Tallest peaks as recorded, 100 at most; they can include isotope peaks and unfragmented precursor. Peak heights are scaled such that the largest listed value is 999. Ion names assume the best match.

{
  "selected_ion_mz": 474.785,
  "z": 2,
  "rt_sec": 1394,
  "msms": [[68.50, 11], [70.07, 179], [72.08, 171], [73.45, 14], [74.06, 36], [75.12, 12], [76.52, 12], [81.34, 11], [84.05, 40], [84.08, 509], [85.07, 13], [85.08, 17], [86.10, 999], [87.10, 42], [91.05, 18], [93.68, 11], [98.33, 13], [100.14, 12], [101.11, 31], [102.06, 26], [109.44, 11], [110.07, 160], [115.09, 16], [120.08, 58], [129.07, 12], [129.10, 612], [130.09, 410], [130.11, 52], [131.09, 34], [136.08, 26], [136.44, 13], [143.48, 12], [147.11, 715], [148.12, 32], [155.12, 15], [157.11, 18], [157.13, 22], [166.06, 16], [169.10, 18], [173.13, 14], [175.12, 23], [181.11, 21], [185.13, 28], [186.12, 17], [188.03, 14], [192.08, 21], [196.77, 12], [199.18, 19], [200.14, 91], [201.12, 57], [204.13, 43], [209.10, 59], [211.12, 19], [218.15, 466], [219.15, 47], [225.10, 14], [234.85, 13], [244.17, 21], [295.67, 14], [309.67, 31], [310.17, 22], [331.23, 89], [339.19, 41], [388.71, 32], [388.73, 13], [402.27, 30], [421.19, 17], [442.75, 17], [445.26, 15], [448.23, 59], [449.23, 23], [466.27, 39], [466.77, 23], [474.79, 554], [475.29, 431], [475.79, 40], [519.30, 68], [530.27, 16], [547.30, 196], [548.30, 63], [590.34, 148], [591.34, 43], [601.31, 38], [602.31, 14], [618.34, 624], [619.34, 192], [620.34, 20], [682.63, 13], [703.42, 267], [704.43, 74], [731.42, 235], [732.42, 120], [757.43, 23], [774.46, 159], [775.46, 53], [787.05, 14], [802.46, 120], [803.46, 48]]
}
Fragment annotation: 147.11 y1 +K, 218.15 y2 +A, 331.23 y3 +L, 402.27 y4 +A, 448.23 b4, 547.30 b5 +V, 618.34 b6 +A, 309.67 b6++, 731.42 b7 +L, 802.46 b8 +A, 129.10 y1-H2O, 130.09 y1-NH3, 200.14 y2-H2O, 201.12 y2-NH3, 211.12 b2-NH3, 530.27 b5-NH3, 601.31 b6-NH3, 519.30 a5, 590.34 a6, 703.42 a7, 774.46 a8, 466.27 p-NH3++, 474.79 p++, 157.13 AL-CO internal, 185.13 AL internal, 72.08 imm V, 84.08 imm K-NH3, 86.10 imm L/I, 101.11 imm K, 136.08 imm Y, 85.08 imm K-NH3 13C, 87.10 imm L/I 13C, 130.11 y1-H2O 13C, 131.09 y1-NH3 13C, 148.12 y1 13C, 219.15 y2 13C, 310.17 b6++ 13C, 449.23 b4 13C, 466.77 p-NH3++ 13C, 475.29 p++ 13C, 475.79 p++ 13C2, 548.30 b5 13C, 591.34 a6 13C, 602.31 b6-NH3 13C, 619.34 b6 13C, 620.34 b6 13C2, 704.43 a7 13C, 732.42 b7 13C, 775.46 a8 13C, 803.46 b8 13C
Likeliest peptide: RAYGVALAK
Probability correct: 99%
Modified residues: none
Molecular formula: C43H73N13O11
Calculated monoisotopic mass: 947.5553 Da
Matched intensity: 87%
Bond coverage: 5 of 8
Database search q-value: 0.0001
Species: Dicentrarchus labrax
Precursor neutral mass: 947.555 Da
Order taken from the database: R1-G4

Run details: Species: Dicentrarchus labrax. Conditions of this sample: material: liver; time: 85 days of feeding. Cleavage enzyme: trypsin. Acquisition was done on Q Exactive.